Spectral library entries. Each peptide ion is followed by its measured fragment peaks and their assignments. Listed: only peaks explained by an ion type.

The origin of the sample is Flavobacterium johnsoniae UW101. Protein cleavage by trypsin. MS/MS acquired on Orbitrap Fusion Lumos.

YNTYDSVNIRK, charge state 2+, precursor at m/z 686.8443
[129.10,8%] "y1-H2O"; [136.08,92%] "immonium Y"; [188.10,5%] "int(NT-CO)"; [216.10,9%] "int(NT)"; [250.12,11%] "a2";
[261.09,21%] "b2-NH3"; [278.11,58%] "b2"; [279.10,5%] "int(YD)"; [303.21,10%] "y2"; [361.15,18%] "b3-H2O";
[362.13,7%] "b3-NH3"; [379.16,25%] "b3"; [416.30,9%] "y3"; [513.31,4%] "y4-NH3"; [530.34,25%] "y4";
[539.29,6%] "y9-H2O 2+"; [548.29,13%] "y9 2+"; [596.31,6%] "y10-H2O 2+"; [596.80,7%] "y10-NH3 2+"; [605.31,12%] "y10 2+";
[629.41,16%] "y5"; [677.84,6%] "prec-H2O 2+"; [678.33,10%] "prec-NH3 2+"; [716.44,67%] "y6"; [831.47,100%] "y7";
[994.53,73%] "y8"; [1077.56,6%] "y9-H2O"; [1078.56,11%] "y9-NH3"; [1095.58,77%] "y9"; [1192.59,9%] "y10-NH3";
[1209.62,11%] "y10"
Assignment confidence: very high

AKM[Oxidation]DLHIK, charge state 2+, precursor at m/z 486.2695
[110.07,6%] "immonium H"; [129.10,100%] "y1-H2O"; [130.09,6%] "y1-NH3"; [147.11,18%] "y1"; [200.14,17%] "b2";
[260.20,8%] "y2"; [283.18,4%] "b3-CH4SO"; [356.67,9%] "b6 2+"; [397.25,5%] "y3"; [418.75,6%] "y7-CH4SO 2+";
[450.75,10%] "y7 2+"; [454.27,9%] "prec-CH4SO 2+"; [510.34,10%] "y4"; [625.37,10%] "y5"; [648.35,8%] "b6-CH4SO";
[708.40,34%] "y6-CH4SO"; [712.34,8%] "b6"; [761.43,6%] "b7-CH4SO"; [772.40,25%] "y6"
Assignment confidence: very high

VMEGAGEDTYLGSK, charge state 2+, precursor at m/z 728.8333
[129.10,5%] "y1-H2O"; [130.09,3%] "y1-NH3"; [136.08,7%] "immonium Y"; [147.11,6%] "y1"; [159.08,4%] "int(EG-CO)";
[169.06,3%] "int(EG-H2O)"; [187.07,12%] "int(EG)"; [203.12,100%] "a2"; [231.12,41%] "b2"; [233.10,8%] "int(ME-CO)";
[234.14,7%] "y2"; [258.11,9%] "int(EGA)"; [261.09,15%] "int(ME)"; [291.17,37%] "y3"; [302.10,3%] "int(GED)";
[318.11,12%] "int(MEG)"; [360.16,4%] "b3"; [389.15,6%] "int(MEGA)"; [404.25,29%] "y4"; [567.31,19%] "y5";
[650.36,3%] "y6-H2O"; [668.36,22%] "y6"; [783.39,29%] "y7"; [894.42,4%] "y8-H2O"; [912.43,11%] "y8";
[951.44,5%] "y9-H2O"; [969.45,71%] "y9"; [1040.49,22%] "y10"; [1079.51,6%] "y11-H2O"; [1097.51,76%] "y11";
[1208.54,23%] "y12-H2O"; [1226.55,66%] "y12"; [1357.60,5%] "y13"
Assignment confidence: very high

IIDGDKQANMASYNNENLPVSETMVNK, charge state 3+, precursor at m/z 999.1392
[169.13,6%] "int(PV-CO)"; [197.13,5%] "int(PV)"; [199.18,21%] "a2"; [227.18,11%] "b2"; [228.13,4%] "int(NL)";
[243.15,5%] "y2-H2O"; [244.09,6%] "int(NE)"; [244.13,6%] "y2-NH3"; [261.16,20%] "y2"; [284.16,4%] "int(PVS)";
[358.14,8%] "int(NNE)"; [360.22,9%] "y3"; [413.20,5%] "int(PVSE)"; [491.27,11%] "y4"; [496.24,6%] "b5-H2O";
[502.76,6%] "y9 2+"; [514.25,13%] "b5"; [592.31,15%] "y5"; [642.35,5%] "b6"; [645.29,15%] "int(PVSETM)";
[721.36,8%] "y6"; [770.41,8%] "b7"; [808.39,23%] "y7"; [841.44,7%] "b8"; [955.49,12%] "b9";
[986.50,9%] "y9-H2O"; [1004.51,100%] "y9"; [1086.53,8%] "b10"; [1117.59,5%] "y10"; [1157.57,10%] "b11";
[1226.59,6%] "b12-H2O"; [1231.63,6%] "y11"; [1244.59,6%] "b12"; [1521.71,5%] "b14"
Assignment confidence: very high